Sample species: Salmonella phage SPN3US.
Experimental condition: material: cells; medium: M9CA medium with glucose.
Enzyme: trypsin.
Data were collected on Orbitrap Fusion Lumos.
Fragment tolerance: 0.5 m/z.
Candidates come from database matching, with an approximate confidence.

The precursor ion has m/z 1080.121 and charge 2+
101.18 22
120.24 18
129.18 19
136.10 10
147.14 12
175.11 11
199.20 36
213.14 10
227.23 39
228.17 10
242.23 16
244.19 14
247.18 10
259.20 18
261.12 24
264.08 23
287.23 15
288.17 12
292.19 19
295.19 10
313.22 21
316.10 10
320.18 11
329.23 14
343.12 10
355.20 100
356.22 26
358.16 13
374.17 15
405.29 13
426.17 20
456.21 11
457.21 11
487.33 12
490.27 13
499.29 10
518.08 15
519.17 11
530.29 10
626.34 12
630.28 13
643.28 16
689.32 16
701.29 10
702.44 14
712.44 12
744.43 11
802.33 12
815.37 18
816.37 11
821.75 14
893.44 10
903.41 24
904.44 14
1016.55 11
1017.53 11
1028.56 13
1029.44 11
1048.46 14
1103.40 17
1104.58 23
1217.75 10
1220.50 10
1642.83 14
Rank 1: LIQYPSQLLSLTISDIINK (confident)
Calculated mass: 2158.2249 Da; Bonds covered: 11 of 18; Measured neutral mass: 2158.227 Da; Order not fixed by the main ion series: Y4-S6, Q7-S10, S14-D15
Peaks accounted for: 147.14 = y1, 261.12 = y2, 374.17 = y3, 487.33 = y4, 689.32 = y6, 802.33 = y7, 903.41 = y8, 1016.55 = y9, 227.23 = b2, 355.20 = b3, 702.44 = b6, 199.20 = a2, 490.27 = a4, 1028.56 = a9, 136.10 = Imm-Y, 904.44 = y8 M+1